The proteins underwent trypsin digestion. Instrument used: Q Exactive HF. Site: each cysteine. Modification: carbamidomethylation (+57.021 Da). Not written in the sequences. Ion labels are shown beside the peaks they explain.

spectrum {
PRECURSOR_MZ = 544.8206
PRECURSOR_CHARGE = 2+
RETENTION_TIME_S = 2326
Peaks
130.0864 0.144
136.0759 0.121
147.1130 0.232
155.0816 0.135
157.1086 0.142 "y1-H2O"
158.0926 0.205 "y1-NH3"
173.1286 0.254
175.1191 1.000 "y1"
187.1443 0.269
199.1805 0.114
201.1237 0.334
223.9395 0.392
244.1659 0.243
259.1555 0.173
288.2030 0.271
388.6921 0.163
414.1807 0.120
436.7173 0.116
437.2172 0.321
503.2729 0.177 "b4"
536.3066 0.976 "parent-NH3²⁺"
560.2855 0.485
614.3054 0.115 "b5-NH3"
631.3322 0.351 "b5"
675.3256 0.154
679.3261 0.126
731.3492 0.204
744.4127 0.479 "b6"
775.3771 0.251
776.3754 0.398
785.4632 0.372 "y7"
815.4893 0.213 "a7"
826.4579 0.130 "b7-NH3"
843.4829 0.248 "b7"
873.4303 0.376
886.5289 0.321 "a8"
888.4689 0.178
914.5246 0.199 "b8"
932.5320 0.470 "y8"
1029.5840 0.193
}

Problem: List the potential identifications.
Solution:
  RFAQQLVAR 99%